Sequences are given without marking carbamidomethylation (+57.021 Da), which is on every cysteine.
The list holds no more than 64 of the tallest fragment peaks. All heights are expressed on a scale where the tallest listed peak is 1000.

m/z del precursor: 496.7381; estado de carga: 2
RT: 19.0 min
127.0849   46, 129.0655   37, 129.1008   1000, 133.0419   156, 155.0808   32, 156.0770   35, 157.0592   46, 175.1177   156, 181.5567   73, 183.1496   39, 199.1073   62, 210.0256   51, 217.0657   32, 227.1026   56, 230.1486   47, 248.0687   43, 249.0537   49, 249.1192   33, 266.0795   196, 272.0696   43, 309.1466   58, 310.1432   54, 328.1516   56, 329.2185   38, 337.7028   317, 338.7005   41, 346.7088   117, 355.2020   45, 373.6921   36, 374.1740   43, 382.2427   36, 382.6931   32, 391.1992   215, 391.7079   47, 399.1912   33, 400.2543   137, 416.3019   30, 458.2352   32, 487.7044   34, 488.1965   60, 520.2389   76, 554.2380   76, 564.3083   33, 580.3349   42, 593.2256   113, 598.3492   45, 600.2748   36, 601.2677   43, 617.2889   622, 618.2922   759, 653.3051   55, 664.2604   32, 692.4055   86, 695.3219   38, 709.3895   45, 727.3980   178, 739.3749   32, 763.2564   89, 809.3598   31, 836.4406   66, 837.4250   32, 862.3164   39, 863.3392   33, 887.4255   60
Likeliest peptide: KTVAPTECS
Chance of being right: 0.99
Lower-ranked matches: nothing close
Mods: only the fixed ones
Formula: C40H69N11O16S
Mass error: -2.8 ppm
Cleavages seen: 6 of 8
Residues whose order the peaks leave open: K1-T2, P5-T6
Peak assignments:
y2	266.08
y5	593.23
y6	664.26
b2	230.15
b3	329.22
b4	400.25
b6	598.35
b7	727.40
b8	887.43
y2-H2O	248.07
b4-H2O	382.24
b6-H2O	580.33
b7-H2O	709.39
b7-H2O^2+	355.20
C(cam) immonium	133.04

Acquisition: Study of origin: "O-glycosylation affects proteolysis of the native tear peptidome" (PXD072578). The origin of the sample is Homo sapiens. Experimental condition: material: tear fluid; extract: endogenous peptides (10 kDa filtrate). Digestion: none; peptides measured without protease treatment. Setup: Orbitrap Eclipse, HCD.